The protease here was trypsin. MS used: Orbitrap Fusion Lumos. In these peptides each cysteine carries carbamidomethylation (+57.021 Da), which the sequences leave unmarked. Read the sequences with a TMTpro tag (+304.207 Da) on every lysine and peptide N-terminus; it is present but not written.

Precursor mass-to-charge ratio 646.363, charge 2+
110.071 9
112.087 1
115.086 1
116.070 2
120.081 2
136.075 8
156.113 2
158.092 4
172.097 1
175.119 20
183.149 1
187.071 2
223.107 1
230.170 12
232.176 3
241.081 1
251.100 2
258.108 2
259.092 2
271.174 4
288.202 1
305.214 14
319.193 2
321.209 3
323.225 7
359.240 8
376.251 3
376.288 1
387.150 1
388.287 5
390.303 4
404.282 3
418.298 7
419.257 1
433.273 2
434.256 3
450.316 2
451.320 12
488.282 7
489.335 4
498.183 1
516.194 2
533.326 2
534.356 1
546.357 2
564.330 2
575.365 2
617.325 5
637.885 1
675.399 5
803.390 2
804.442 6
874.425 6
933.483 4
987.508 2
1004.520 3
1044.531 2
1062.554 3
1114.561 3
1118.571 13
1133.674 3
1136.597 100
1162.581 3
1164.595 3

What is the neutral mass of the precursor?
Taking the proton mass 1.00728 off the m/z and then multiplying by 2 gives 1290.711 Da.

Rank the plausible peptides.
  LAGEEEALR (near certain, 99%)

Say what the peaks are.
{"112.087": "Imm-R-NH3", "158.092": "y1-NH3", "175.119": "y1", "258.108": "AGE internal", "271.174": "y2-NH3", "288.202": "y2", "305.214": "whole tag", "359.240": "y3", "387.150": "AGEE internal", "390.303": "a1", "418.298": "b1", "488.282": "y4", "489.335": "b2", "546.357": "b3", "617.325": "y5", "675.399": "b4", "803.390": "y7", "804.442": "b5", "874.425": "y8", "933.483": "b6", "1004.520": "b7"}